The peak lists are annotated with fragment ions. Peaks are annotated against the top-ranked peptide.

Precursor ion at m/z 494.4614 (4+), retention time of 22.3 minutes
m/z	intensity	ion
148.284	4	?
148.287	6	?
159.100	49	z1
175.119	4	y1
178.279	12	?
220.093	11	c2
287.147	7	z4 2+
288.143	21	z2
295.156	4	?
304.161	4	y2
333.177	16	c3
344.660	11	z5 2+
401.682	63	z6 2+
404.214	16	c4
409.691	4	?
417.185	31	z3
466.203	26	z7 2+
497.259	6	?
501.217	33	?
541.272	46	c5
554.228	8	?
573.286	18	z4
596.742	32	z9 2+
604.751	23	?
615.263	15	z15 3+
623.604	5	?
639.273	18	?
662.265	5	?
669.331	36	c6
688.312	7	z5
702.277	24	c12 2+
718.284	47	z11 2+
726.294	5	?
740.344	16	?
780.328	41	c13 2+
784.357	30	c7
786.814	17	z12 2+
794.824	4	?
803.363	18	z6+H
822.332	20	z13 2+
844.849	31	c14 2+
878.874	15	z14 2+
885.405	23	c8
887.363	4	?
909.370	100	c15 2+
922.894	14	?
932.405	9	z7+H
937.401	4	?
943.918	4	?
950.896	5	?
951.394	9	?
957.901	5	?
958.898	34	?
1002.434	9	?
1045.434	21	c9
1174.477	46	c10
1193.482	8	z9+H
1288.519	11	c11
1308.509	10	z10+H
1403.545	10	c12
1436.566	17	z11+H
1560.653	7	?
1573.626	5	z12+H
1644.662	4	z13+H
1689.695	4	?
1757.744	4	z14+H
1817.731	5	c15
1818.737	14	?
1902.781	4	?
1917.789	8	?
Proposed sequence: DSLAHQDTC(cam)ENDREER (prob. 99%)
Mods: carbamidomethylation on C9
Theoretical neutral mass: 1973.8133 Da
Mass error: +1.6 ppm
Intensity explained: 77%
Bonds covered: 15 of 15
Source protein: Ankyrin-2 (Ank2, Q8C8R3)
Species: Mus musculus
Observed mass: 1973.816 Da
Residues whose order the peaks leave open: none

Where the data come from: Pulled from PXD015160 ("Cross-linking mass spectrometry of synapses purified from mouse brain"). The biological source of the sample is Mus musculus. Recorded for this sample: material: hippocampal synaptosomes; treatment: DSSO cross-linking. Digestion of the proteins employed trypsin. Recorded with ETD fragmentation (instrument: LTQ Orbitrap).